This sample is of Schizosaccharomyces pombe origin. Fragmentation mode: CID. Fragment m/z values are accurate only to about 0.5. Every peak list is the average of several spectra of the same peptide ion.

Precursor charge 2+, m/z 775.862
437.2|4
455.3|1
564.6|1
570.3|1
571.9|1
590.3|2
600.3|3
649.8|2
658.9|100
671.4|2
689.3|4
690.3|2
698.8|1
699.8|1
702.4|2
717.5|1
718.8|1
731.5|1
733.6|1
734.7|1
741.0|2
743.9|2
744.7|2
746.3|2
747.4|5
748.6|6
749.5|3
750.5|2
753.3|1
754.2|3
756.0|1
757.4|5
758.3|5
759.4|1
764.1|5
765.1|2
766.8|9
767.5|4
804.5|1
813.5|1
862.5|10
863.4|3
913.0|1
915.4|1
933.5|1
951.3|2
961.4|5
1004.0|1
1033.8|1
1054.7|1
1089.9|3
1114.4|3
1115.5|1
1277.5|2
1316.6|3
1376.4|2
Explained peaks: y3 at 437.2, b5 at 590.3, y4 at 600.3, y10-H2O²⁺ at 649.8, y10²⁺ at 658.9, b6 at 689.3, b6 13C at 690.3, y11²⁺ at 702.4, y5 at 747.4, parent-H2O²⁺ at 766.8, y6 at 862.5, y6 13C at 863.4, y7 at 961.4, b9 at 1114.4, b9 13C at 1115.5, y10 at 1316.6
Peptide call: FSPEEVDFYYVR
Assignment confidence: 99%
Molecular formula: C74H99N15O22; Monoisotopic mass: 1549.7089 Da; Share of listed intensity explained: 67%; From protein: tRNA (guanine(37)-N(1))-methyltransferase (trm5, Q8TFG7); Stretches of unproven order: P3-E5, Y10-R12